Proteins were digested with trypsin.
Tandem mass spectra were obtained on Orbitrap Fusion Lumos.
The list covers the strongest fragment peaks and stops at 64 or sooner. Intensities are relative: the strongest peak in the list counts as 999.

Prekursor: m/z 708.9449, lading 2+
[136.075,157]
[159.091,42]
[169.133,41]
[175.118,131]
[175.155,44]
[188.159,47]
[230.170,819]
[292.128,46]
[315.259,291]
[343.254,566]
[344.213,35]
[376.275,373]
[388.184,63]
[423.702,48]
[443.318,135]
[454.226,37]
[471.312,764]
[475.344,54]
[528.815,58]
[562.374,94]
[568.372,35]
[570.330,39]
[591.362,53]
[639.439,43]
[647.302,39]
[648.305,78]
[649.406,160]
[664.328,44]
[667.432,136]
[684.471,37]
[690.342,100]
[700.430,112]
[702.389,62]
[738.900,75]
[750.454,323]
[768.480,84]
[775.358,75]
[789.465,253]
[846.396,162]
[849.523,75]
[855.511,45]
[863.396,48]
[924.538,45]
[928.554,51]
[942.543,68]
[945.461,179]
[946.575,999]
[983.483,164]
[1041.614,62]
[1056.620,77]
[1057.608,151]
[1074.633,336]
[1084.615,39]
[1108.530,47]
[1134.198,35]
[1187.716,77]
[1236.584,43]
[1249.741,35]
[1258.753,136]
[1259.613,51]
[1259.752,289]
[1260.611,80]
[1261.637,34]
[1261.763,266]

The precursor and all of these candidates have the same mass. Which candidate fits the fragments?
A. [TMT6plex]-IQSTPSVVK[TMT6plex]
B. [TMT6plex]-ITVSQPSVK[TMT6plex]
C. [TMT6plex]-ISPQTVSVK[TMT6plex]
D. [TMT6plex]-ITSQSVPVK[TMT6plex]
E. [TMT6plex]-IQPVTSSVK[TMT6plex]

E

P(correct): 99%
Peaks accounted for:
230.170: cleaved tag
315.259: a1
343.254: b1
376.275: y1
443.318: a2
471.312: b2
475.344: y2
528.815: y8-H2O++
562.374: y3
639.439: a4
649.406: y4
667.432: b4
700.430: parent-NH3++
750.454: y5
768.480: b5
849.523: y6
855.511: b6
924.538: b7-H2O
942.543: b7
946.575: y7
1041.614: b8
1056.620: y8-H2O
1057.608: y8-NH3
1074.633: y8